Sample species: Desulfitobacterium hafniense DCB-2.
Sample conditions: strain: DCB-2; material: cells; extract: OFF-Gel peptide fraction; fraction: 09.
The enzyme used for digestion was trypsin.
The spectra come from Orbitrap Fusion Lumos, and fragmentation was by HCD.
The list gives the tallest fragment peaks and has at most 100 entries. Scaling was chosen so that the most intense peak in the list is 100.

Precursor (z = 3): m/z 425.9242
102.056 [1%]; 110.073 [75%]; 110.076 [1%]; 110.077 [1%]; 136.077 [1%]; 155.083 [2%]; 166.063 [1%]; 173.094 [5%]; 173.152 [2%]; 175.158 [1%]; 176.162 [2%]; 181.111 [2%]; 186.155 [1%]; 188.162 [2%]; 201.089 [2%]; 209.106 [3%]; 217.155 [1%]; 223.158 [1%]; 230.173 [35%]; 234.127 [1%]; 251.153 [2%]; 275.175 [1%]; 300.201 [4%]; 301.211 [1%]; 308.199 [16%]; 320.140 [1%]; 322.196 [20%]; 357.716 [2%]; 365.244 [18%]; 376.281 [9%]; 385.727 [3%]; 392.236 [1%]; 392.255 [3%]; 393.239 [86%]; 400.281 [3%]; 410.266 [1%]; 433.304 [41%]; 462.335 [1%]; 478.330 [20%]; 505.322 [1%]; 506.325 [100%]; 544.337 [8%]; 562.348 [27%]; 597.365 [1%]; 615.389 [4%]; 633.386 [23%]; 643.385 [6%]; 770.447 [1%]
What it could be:
1. (tmt)-YLHAEGK(tmt) - confident
PTMs: a TMT 6/10/11-plex tag on the N-terminus and a TMT 6/10/11-plex tag on K7 | Formula: C53[13C]8H96N12[15N]2O15 | Calculated mass: 1274.7389 Da | Precursor error: +9.3 ppm | Share of listed intensity explained: 91% | Source protein: FHA domain containing protein (Dhaf_3849, B8FS77) | Residues: 83-89 | Precursor neutral mass: 1274.751 Da
Peak assignments: 102.056 -> E immonium; 110.073 -> H immonium; 136.077 -> Y immonium; 173.094 -> internal AE-CO; 181.111 -> internal HA-CO; 201.089 -> internal AE; 209.106 -> internal HA; 217.155 -> y2++; 223.158 -> internal LH-CO; 230.173 -> tag ion; 251.153 -> internal LH; 322.196 -> b3++; 357.716 -> b4++; 365.244 -> a1; 376.281 -> y1; 385.727 -> y5++; 393.239 -> b1; 433.304 -> y2; 478.330 -> a2; 506.325 -> b2; 544.337 -> y3-H2O; 562.348 -> y3; 615.389 -> a3; 633.386 -> y4; 643.385 -> b3; 770.447 -> y5